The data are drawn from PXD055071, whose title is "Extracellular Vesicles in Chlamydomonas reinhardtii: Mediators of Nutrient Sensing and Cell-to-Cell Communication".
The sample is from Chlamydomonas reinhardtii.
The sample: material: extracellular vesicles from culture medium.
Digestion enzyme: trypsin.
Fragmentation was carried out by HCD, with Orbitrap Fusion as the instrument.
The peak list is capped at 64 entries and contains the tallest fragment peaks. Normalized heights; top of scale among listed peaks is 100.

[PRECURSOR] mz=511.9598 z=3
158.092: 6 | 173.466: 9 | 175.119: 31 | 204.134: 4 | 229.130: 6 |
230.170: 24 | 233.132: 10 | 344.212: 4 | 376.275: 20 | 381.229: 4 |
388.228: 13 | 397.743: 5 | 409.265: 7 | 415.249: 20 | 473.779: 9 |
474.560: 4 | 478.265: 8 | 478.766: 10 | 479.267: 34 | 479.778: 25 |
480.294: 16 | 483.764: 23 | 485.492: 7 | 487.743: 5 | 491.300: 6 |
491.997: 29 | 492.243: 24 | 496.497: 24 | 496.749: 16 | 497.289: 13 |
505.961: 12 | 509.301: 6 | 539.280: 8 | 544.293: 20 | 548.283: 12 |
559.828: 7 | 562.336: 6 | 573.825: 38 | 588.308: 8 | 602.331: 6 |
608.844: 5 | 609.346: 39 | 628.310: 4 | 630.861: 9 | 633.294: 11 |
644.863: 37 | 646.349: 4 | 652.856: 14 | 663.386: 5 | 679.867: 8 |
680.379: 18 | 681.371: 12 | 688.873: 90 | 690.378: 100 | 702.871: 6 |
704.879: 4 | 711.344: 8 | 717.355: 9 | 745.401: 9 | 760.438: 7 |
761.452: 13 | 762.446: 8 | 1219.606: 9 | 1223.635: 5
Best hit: [TMT6plex]-TK[TMT6plex]EEAEAAAR [99%]
Modifications: a TMT 6/10/11-plex tag on the N-terminus and a TMT 6/10/11-plex tag on K2
Chemical formula: C59[13C]8H114N16[15N]2O22
Calculated mass: 1532.8564 Da
Mass error: +0.8 ppm
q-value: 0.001
Fragment matches: 175.119 (y1 +R), 388.228 (y4 +AAA), 588.308 (y6 +AE), 717.355 (y7 +E), 602.331 (y9^2+ +K[TMT6plex]E), 409.265 (b3^2+ +[TMT6plex]-TK[TMT6plex]E), 473.779 (b4^2+ +E), 509.301 (b5^2+ +A), 573.825 (b6^2+ +E), 609.346 (b7^2+ +A), 644.863 (b8^2+ +A), 680.379 (b9^2+ +A), 158.092 (y1-NH3), 229.130 (y2-NH3), 505.961 (p-H2O^3+), 230.170 (whole tag)